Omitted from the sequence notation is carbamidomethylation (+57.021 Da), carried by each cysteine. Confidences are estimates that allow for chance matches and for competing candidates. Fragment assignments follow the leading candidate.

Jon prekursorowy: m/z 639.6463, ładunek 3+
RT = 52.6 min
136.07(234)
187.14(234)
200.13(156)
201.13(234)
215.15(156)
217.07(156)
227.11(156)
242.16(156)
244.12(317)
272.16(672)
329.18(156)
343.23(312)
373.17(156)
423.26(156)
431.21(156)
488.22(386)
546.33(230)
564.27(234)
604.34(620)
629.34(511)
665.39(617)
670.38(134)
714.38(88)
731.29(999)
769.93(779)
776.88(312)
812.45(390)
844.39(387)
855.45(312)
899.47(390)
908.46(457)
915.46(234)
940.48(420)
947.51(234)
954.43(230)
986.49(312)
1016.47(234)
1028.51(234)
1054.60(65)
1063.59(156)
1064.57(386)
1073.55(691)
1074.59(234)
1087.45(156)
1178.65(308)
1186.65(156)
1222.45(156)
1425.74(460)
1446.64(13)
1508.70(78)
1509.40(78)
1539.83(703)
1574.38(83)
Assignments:
136.07: Imm-Y
227.11: b2-NH3
373.17: b3
423.26: y3
488.22: b4
665.39: y5
731.29: b6
812.45: y6
844.39: b7
899.47: y7
986.49: y8
1073.55: y9
1087.45: b10-H2O
1186.65: y10
Sequence: RSEDQDLSSSFIEYLK, almost certain
Molecular formula: C83H129N21O31
Theoretical neutral mass: 1915.9163 Da
Bond coverage: 9 of 15
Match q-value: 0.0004
Neutral mass: 1915.917 Da
Residues whose order the peaks leave open: R1-E3, Q5-D6, I12-E13, Y14-K16

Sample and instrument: Cleaved with trypsin.